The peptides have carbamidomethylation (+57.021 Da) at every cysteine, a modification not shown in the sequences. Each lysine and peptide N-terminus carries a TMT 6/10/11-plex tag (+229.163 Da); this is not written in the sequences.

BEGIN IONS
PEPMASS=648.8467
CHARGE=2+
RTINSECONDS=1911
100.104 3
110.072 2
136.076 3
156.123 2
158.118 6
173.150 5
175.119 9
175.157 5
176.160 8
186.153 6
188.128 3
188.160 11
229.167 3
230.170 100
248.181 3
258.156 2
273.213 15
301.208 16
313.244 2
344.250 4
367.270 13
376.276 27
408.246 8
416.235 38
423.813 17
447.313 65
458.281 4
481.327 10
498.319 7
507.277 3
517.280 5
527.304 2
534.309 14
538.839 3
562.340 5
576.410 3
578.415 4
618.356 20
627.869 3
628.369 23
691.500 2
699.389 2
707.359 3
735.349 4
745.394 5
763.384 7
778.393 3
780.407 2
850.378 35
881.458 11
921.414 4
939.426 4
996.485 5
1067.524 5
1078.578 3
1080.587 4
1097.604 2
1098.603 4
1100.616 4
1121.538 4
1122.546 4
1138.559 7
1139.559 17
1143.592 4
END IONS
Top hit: ADTW[+31.9898]DAK
Certainty: 0.90
Precursor error: +1.9 ppm
Measured neutral mass: 1295.679 Da
Residues whose order the peaks leave open: none
Peak annotations:
230.17: intact tag
447.31: y2+
416.24: b2+
850.38: b5+
376.28: y1+
301.21: b1+
273.21: a1+
881.46: y5+
763.38: y4-NH3+
562.34: y3+
996.49: y6+
517.28: b3+
735.35: b4+
921.41: b6+
707.36: a4+
780.41: y4+

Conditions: This sample is of Mus musculus origin. The sample: strain: C57BL/6 background; material: tibialis anterior muscle; health: mixed: healthy and Duchenne muscular dystrophy models; time: 16 weeks of age; multiplexed genotypes: wild type, mdx, mdx52 (3 mice each); fraction: IEF fraction 29. Protease used: trypsin. Fragmentation: HCD; instrument: Q Exactive.